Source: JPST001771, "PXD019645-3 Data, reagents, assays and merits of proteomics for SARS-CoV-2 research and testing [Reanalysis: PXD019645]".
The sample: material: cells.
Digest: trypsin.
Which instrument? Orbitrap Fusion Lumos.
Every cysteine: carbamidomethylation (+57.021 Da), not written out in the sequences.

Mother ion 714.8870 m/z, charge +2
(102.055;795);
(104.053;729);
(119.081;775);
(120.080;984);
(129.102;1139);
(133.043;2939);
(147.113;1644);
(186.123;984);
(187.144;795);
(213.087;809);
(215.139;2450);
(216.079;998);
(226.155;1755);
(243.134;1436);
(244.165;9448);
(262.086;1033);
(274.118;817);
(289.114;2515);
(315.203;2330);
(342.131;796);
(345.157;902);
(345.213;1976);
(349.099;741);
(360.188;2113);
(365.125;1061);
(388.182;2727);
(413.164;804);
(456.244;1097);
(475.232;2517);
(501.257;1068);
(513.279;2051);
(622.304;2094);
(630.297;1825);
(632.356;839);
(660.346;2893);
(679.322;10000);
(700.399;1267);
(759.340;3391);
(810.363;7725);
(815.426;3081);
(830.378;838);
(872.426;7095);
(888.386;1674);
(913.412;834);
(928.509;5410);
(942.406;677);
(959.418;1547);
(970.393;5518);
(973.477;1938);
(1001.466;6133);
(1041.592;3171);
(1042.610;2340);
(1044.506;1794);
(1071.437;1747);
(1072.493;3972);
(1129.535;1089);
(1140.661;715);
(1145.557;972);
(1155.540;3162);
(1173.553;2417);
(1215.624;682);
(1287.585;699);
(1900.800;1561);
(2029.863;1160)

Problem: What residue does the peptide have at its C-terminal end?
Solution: K = lysine.

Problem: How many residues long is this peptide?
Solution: 13 residues.

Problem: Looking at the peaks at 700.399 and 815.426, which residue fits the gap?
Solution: A difference of 115.027 is observed; it matches aspartate (D), residue mass 115.027.

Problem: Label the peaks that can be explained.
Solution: 147.113: y1 +K, 244.165: y2 +P, 345.213: y3 +T, 700.399: y6 +QNL, 815.426: y7 +D, 928.509: y8 +L, 1041.592: y9 +L, 1140.661: y10 +V, 289.114: b3 +SSN, 388.182: b4 +V, 129.102: y1-H2O, 226.155: y2-H2O, 456.244: y8-NH3²⁺, 360.188: a4

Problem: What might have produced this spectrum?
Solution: SSNVLLDQNLTPK
P(correct): 99%

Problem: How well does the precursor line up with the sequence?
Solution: The calculated m/z comes out at 714.8883, for an error of -1.8 ppm.

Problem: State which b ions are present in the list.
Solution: b3 and b4.